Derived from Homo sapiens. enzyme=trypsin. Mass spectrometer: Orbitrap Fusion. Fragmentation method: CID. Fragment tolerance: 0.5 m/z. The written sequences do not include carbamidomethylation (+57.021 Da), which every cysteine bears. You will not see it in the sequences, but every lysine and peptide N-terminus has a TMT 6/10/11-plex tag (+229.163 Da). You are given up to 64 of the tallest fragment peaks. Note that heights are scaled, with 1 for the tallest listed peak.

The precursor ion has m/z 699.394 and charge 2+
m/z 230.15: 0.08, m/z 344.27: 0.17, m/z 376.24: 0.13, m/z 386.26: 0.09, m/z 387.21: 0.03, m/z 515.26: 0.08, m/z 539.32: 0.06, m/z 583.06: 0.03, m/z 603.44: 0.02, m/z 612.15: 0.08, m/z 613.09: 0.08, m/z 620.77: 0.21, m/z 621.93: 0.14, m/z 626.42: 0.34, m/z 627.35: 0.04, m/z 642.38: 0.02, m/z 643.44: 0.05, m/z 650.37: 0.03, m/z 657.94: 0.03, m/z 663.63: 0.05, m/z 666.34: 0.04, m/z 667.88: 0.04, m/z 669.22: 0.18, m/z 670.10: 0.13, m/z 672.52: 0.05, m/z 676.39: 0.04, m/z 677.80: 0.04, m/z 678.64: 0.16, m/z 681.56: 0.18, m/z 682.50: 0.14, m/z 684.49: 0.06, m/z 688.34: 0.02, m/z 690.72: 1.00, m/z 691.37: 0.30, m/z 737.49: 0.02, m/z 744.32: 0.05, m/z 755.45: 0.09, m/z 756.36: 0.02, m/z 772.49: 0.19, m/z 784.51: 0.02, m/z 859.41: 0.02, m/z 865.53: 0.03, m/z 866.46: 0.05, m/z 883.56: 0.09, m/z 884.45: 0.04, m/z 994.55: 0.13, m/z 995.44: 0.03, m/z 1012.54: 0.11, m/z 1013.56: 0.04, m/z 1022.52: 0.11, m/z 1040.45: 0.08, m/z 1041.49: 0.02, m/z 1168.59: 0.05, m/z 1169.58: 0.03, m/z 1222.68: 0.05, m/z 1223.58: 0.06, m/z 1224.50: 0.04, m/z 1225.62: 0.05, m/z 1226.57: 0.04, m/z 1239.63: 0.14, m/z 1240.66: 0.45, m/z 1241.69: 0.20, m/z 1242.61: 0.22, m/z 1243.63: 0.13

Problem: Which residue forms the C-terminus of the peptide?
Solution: The residue is lysine (K).

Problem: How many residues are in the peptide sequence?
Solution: It has 7 residues.

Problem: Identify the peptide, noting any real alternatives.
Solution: REQESYK
Match probability: 99%
Runners-up: none close

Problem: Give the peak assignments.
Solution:
  376.24 y1
  386.26 b1
  387.21 b1 isotope
  515.26 b2
  539.32 y2
  626.42 y3
  627.35 y3 isotope
  643.44 b3
  690.72 precursor-H2O^2
  691.37 precursor-NH3^2
  737.49 y4-H2O
  755.45 y4
  756.36 y4 isotope
  772.49 b4
  859.41 b5
  865.53 y5-H2O
  866.46 y5-NH3
  883.56 y5
  884.45 y5 isotope
  994.55 y6-H2O or a6
  1012.54 y6
  1013.56 y6 isotope
  1022.52 b6

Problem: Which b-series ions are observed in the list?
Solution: b1, b2, b3, b4, b5 and b6.

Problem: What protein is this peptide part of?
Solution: Golgin subfamily A member 5 (GOLGA5, Q8TBA6), residues 363 to 369.

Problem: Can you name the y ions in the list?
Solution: y1, y2, y3, y4, y5 and y6.